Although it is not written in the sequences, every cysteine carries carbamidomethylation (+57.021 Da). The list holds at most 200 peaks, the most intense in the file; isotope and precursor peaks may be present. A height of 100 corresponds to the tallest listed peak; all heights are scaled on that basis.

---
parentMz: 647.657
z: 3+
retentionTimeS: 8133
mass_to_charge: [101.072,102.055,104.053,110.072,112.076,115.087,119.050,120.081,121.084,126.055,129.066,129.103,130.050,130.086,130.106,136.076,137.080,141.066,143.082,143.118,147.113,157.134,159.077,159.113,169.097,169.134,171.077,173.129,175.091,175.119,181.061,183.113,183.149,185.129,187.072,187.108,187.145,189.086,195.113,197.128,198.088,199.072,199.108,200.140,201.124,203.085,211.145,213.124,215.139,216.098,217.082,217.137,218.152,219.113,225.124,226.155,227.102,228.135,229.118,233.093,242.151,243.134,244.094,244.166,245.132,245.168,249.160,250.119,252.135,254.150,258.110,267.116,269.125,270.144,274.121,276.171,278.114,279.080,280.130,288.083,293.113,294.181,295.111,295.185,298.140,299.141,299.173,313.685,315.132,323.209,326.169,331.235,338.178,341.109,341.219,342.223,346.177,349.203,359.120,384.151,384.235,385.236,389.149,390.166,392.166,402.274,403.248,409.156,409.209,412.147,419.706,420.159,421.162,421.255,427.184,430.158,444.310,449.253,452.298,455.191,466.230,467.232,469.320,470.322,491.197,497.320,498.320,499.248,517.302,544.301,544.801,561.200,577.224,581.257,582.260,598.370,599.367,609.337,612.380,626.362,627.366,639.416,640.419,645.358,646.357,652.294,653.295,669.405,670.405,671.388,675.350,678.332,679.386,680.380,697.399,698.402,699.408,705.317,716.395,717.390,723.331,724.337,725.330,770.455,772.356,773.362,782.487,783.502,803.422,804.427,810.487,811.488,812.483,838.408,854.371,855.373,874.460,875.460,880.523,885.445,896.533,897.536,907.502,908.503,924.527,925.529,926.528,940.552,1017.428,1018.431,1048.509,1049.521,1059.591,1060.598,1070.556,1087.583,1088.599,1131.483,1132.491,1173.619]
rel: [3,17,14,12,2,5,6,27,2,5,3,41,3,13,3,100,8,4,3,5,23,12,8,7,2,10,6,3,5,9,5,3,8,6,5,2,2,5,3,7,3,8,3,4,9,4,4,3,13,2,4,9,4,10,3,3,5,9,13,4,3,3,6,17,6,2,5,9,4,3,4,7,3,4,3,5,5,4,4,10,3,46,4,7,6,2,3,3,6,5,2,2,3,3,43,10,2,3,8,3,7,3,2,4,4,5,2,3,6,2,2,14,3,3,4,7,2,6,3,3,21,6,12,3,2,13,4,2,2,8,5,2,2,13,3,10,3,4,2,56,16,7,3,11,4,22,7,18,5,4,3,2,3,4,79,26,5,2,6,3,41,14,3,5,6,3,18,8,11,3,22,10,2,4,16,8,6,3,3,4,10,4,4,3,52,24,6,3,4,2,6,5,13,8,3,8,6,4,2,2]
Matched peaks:
* 147.11 = y1 +K
* 294.18 = y2 +F
* 409.21 = y3 +D
* 466.23 = y4 +G
* 581.26 = y5 +D
* 652.29 = y6 +A
* 723.33 = y7 +A
* 854.37 = y8 +M
* 1017.43 = y9 +Y
* 1131.48 = y10 +N
* 384.24 = b3 +RLN
* 497.32 = b4 +L
* 626.36 = b5 +E
* 313.69 = b5++
* 697.40 = b6 +A
* 349.20 = b6++
* 810.49 = b7 +I
* 924.53 = b8 +N
* 1087.58 = b9 +Y
* 544.30 = b9++
* 129.10 = y1-H2O
* 130.09 = y1-NH3
* 276.17 = y2-H2O
* 705.32 = y7-H2O
* 609.34 = b5-NH3
* 679.39 = b6-H2O
* 907.50 = b8-NH3
* 1070.56 = b9-NH3
* 598.37 = a5
* 669.41 = a6
* 782.49 = a7
* 896.53 = a8
* 1059.59 = a9
* 115.09 = internal AA-CO
* 143.08 = internal AA
* 157.13 = internal AI-CO
* 159.08 = internal AD-CO
* 175.09 = internal MA-CO
* 185.13 = internal AI
* 187.07 = internal AD
* 200.14 = internal LN-CO
* 203.09 = internal MA
* 215.14 = internal LE-CO
* 225.12 = internal LE-H2O
* 228.14 = internal LN
* 243.13 = internal LE
* 244.09 = internal ADG
* 250.12 = internal NY-CO
* 258.11 = internal AAD
* 267.12 = internal YM-CO
* 274.12 = internal MAA
* 278.11 = internal NY
* 288.08 = internal DGD
* 295.11 = internal YM
* 299.17 = internal AIN
* 315.13 = internal AADG
* 341.22 = internal LNL
* 359.12 = internal ADGD
* 389.15 = internal MAAD
* 409.16 = internal NYM
* 102.06 = E immonium
* 104.05 = M immonium
* 120.08 = F immonium
* 136.08 = Y immonium
* 121.08 = F immonium iso1
* 130.11 = y1-H2O iso1
* 137.08 = Y immonium iso1
* 295.19 = y2 iso1
* 342.22 = internal LNL iso1
* 385.24 = b3 iso1
* 467.23 = y4 iso1
* 498.32 = b4 iso1
* 544.80 = b9++ iso1
* 582.26 = y5 iso1
* 627.37 = b5 iso1
* 653.30 = y6 iso1
* 670.41 = a6 iso1
* 698.40 = b6 iso1
* 699.41 = b6 iso2
* 724.34 = y7 iso1
* 811.49 = b7 iso1
* 855.37 = y8 iso1
* 897.54 = a8 iso1
* 908.50 = b8-NH3 iso1
* 925.53 = b8 iso1
* 926.53 = b8 iso2
* 1018.43 = y9 iso1
* 1060.60 = a9 iso1
* 1132.49 = y10 iso1
Best hit: RLNLEAINYMAADGDFK 99%
Calculated monoisotopic mass: 1939.9462 Da; Explained intensity: 69%; Source protein: Galectin-1 (LGALS1, P09382); Protein positions: 112-128; Protein's organism: Homo sapiens

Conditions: The analysed material came from Homo sapiens. Sample conditions: strain: HUVEC (primary human umbilical vein endothelial cells); material: endothelial cells; extract: cytoplasmic protein fraction; treatment: untreated control; method: Q Exactive, data-dependent acquisition, label-free. Fragment ions were generated by HCD.